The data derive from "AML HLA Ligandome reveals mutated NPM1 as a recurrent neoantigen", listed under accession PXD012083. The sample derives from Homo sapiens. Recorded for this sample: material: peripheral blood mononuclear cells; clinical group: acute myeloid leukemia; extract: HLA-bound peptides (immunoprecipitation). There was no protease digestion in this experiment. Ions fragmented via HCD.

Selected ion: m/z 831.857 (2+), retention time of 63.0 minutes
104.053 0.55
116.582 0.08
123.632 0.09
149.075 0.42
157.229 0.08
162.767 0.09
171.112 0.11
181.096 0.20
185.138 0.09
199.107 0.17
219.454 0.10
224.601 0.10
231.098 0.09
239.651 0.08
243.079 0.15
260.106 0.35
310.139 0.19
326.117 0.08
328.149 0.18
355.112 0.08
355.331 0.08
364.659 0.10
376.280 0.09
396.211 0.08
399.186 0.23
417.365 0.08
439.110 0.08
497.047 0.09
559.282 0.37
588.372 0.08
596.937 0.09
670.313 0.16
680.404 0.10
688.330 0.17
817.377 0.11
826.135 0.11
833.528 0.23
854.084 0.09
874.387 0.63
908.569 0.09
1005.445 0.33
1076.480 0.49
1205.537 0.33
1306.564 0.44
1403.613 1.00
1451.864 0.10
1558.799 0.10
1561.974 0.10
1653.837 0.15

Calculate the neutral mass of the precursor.
The calculation (m/z − 1.00728) × 2 returns 1661.699 Da.

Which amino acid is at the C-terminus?
E (glutamate).

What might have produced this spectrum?
MQPTEAMGEEPSRAE
Assignment confidence: confident, 99%
Lower-ranked matches: none found

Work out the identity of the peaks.
m/z 104.053: imm. M
m/z 171.112: internal PT-CO
m/z 181.096: internal PT-H2O
m/z 199.107: internal PT
m/z 231.098: internal TE
m/z 243.079: b2-NH3
m/z 260.106: b2
m/z 310.139: internal PTE-H2O
m/z 328.149: internal PTE
m/z 399.186: internal PTEA
m/z 559.282: y5
m/z 670.313: y6-H2O
m/z 688.330: y6
m/z 817.377: y7
m/z 874.387: y8
m/z 1005.445: y9
m/z 1076.480: y10
m/z 1306.564: y12
m/z 1403.613: y13